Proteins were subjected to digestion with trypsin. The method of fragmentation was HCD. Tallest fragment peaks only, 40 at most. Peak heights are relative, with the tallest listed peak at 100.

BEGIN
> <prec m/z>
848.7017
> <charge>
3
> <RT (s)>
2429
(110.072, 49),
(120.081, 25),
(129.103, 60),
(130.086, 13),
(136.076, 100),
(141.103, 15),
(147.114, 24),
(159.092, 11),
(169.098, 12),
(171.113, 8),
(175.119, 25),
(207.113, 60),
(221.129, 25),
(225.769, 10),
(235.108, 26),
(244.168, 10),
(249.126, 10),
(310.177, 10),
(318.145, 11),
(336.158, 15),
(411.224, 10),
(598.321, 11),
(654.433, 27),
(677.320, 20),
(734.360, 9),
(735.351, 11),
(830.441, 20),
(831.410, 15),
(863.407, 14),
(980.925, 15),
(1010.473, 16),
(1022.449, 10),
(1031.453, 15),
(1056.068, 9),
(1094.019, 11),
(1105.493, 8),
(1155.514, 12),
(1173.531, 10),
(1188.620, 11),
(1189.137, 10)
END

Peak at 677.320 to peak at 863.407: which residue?
Here the gap is 186.087, a match for tryptophan (W) with its residue mass of 186.079.

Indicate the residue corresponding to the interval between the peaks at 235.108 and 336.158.
The difference is 101.050, which corresponds to threonine (T), residue mass 101.048.

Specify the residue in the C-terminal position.
The residue is lysine (K).

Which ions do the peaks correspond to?
147.114 = y1, 310.177 = y2, 411.224 = y3, 677.320 = y5, 863.407 = y6, 1010.473 = y7, 1173.531 = y8, 980.925 = y15^2+, 1031.453 = y16^2+, 1155.514 = y18^2+, 235.108 = b2, 336.158 = b3, 129.103 = y1-H2O, 130.086 = y1-NH3, 1022.449 = y16-H2O^2+, 318.145 = b3-H2O, 207.113 = a2, 221.129 = internal TF-CO, 249.126 = internal TF, 110.072 = immonium H, 120.081 = immonium F, 136.076 = immonium Y, 159.092 = immonium W

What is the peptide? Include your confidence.
AYTFTGDEQDDKYFWHETYK
ID confidence: 0.99
Alternative assignments: none in contention

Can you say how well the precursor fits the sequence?
The error is -3.3 ppm relative to the theoretical m/z of 848.7045.

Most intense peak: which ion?
The ion observed at m/z 136.076 is immonium Y. It represents the immonium ion of tyrosine.

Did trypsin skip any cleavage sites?
It contains 1, located after K12.